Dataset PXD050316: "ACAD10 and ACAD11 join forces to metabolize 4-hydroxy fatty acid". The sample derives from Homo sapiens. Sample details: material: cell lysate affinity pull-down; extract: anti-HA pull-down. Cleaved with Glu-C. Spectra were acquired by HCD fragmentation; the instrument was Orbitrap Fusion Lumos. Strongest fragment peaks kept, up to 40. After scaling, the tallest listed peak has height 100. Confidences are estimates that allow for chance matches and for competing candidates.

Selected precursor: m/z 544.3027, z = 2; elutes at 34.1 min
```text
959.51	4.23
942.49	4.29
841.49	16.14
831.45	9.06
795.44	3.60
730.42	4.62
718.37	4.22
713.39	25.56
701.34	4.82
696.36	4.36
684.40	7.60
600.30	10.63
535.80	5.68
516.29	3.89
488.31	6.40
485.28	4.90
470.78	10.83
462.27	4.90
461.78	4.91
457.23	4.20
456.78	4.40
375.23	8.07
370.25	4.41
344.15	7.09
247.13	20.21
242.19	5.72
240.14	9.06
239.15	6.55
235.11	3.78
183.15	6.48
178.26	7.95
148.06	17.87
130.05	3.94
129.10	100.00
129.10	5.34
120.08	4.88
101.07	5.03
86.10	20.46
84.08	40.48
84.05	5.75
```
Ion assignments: 148.06 is y1 +E, 247.13 is y2 +V, 375.23 is y3 +K, 488.31 is y4 +L, 718.37 is y6 +DD, 831.45 is y7 +L, 959.51 is y8 +Q, 370.25 is b3 +KQL, 485.28 is b4 +D, 600.30 is b5 +D, 713.39 is b6 +L, 841.49 is b7 +K, 470.78 is b8^2+ +V, 130.05 is y1-H2O, 701.34 is y6-NH3, 942.49 is y8-NH3, 239.15 is b2-H2O, 240.14 is b2-NH3, 696.36 is b6-NH3, 461.78 is b8-H2O^2+, 462.27 is b8-NH3^2+, 535.80 is precursor-NH3^2+, 242.19 is int. LK, 344.15 is int. LDD, 457.23 is int. LDDL, 84.05 is E-H2O immonium, 84.08 is K-NH3 immonium, 86.10 is L/I immonium, 101.07 is Q immonium
Putative peptide: KQLDDLKVE
Confidence: almost certain, 99%
PTMs: none | Calculated monoisotopic mass: 1086.5921 Da | Share of listed intensity explained: 65% | Bonds covered: 8 of 8 | Specificity: one end was not made by the enzyme | Order not fixed by the main ion series: none